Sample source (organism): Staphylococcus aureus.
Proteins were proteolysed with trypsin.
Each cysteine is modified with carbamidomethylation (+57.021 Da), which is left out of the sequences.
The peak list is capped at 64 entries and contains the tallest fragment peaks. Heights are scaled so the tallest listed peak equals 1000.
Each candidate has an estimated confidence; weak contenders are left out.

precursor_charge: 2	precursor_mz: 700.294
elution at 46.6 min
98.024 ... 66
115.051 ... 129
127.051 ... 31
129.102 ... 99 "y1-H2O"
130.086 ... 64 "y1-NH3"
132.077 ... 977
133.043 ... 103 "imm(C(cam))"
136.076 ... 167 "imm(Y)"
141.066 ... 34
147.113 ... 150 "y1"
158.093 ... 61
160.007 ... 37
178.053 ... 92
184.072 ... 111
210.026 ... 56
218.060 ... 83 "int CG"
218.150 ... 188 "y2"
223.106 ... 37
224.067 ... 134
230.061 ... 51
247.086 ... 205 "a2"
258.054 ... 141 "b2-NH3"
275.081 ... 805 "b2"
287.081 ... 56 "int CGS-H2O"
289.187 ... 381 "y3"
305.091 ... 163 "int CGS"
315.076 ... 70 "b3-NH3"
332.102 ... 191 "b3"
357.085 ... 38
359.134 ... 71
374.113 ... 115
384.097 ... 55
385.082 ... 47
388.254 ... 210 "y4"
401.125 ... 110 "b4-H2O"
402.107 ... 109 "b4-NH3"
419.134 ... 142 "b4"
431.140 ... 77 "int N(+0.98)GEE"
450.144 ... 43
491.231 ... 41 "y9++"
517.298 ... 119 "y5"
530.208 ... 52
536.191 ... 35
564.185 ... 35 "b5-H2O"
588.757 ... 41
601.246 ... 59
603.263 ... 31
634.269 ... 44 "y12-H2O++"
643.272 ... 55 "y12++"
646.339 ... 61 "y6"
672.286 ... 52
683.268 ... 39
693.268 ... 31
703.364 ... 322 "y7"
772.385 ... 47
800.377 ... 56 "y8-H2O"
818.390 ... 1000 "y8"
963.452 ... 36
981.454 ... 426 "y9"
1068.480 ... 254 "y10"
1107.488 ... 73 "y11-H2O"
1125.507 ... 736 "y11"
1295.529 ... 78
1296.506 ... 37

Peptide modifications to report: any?
Yes, namely deamidation on N6.

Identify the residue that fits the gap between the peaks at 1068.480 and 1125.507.
Between the peaks lies a gap of 57.027, matching glycine (G), for which the residue mass is 57.021.

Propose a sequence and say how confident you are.
NCGSYN(+0.98)GEEVAAK (99%)

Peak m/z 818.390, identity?
m/z 818.390 represents y8, namely the last 8 residues (NGEEVAAK), charge 1+.